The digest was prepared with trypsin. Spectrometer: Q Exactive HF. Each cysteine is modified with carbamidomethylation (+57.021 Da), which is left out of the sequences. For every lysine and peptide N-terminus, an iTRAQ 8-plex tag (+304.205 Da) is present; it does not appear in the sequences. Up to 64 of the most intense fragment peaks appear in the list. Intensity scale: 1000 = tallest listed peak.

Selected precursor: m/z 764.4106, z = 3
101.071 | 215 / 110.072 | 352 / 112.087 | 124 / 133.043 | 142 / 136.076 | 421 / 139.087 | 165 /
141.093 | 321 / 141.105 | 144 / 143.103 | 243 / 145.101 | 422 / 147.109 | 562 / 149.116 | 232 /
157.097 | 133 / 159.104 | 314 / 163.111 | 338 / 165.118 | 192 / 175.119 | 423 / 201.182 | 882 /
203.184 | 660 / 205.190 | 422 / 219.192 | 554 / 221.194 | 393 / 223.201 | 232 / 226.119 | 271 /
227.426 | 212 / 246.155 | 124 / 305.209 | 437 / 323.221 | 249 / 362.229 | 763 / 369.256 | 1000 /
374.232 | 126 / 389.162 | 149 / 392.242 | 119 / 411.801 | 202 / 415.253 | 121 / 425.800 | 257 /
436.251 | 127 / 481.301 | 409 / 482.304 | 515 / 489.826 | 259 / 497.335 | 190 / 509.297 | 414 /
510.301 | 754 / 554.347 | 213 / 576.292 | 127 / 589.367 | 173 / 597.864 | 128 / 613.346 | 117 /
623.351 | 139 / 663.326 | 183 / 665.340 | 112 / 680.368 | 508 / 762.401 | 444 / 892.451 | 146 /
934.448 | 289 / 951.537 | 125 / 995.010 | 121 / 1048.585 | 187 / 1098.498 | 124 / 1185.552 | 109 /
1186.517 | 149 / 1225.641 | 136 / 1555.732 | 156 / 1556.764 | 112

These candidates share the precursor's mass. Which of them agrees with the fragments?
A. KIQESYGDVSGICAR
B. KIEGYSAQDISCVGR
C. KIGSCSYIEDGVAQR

A: KIQESYGDVSGICAR. Matched b and y ions stand at 11 for A, 4 for B and 3 for C.

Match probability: 99%
Ions assigned: 175.12 [y1]; 246.16 [y2]; 576.29 [y5]; 663.33 [y6]; 762.40 [y7]; 934.45 [y9]; 369.26 [b1 2+]; 425.80 [b2 2+]; 489.83 [b3 2+]; 554.35 [b4 2+]; 597.86 [b5 2+]; 389.16 [y3-NH3]; 101.07 [Q immonium]; 112.09 [R-NH3 immonium]; 133.04 [C(cam) immonium]; 136.08 [Y immonium]; 305.21 [whole tag]